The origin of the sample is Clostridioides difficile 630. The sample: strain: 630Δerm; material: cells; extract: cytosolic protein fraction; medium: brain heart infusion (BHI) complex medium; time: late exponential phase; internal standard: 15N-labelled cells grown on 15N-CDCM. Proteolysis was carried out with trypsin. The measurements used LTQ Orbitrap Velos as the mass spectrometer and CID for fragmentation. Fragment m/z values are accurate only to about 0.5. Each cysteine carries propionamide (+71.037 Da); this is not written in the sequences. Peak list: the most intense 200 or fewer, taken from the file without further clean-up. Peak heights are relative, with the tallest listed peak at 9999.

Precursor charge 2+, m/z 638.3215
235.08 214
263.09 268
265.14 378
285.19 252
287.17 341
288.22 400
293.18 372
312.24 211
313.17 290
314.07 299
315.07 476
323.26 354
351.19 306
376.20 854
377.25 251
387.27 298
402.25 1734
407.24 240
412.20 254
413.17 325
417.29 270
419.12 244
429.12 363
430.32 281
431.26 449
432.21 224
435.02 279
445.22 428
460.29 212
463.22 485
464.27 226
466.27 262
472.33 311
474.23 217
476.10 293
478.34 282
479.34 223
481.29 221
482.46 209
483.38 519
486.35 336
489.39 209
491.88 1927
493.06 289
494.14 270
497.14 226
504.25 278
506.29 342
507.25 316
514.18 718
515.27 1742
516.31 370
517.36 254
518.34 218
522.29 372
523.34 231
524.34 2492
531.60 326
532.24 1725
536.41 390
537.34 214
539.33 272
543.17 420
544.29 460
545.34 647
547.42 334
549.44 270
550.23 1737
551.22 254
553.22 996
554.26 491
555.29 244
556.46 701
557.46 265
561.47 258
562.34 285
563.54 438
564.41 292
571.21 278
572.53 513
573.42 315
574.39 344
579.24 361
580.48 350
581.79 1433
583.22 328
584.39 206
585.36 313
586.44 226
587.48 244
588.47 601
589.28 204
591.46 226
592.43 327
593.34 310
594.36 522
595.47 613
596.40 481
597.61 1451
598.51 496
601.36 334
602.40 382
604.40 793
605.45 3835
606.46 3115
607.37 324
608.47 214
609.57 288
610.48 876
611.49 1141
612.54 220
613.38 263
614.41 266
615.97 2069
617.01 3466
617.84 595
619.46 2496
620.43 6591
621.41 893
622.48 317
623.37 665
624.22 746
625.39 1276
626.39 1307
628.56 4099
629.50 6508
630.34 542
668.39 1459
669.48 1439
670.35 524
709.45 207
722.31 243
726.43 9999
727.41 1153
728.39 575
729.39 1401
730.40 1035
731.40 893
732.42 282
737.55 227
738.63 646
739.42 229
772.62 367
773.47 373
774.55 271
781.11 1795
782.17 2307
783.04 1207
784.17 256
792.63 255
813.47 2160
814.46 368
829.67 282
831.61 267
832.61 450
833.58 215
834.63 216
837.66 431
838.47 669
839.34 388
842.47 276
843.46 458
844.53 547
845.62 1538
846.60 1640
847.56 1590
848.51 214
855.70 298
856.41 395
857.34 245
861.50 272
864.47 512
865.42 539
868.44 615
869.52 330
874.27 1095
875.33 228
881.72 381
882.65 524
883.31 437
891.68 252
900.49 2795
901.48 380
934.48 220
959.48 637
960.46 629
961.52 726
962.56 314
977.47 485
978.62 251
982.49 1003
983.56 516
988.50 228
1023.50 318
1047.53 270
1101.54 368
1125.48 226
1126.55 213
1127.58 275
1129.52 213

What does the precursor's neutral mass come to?
Result 1274.628 Da; calc: (m/z − 1.00728) × 2.

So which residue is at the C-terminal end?
Residue: arginine (R).

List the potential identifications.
{"IDM(ox)SSPNINLR": "99%"}

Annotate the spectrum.
- 726.43: y6
- 900.49: y8
- 524.34: y9++
- 813.47: y7
- 515.27: y4
- 550.23: b5
- 402.25: y3
- 532.24: b5-H2O
- 581.79: y10++
- 727.41: y6 isotope
- 874.27: b8
- 376.20: b3
- 463.22: b4
- 445.22: b4-H2O
- 288.22: y2
- 856.41: b8-H2O
- 901.48: y8 isotope
- 516.31: y4 isotope
- 814.46: y7 isotope
- 1101.54: b10
- 1047.53: y9
- 551.22: b5 isotope
- 377.25: b3 isotope
- 988.50: b9
- 875.33: b8 isotope

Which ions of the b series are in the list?
b3, b4, b5, b8, b9 and b10.

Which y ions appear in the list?
y2, y3, y4, y6, y7, y8, y9 and y10.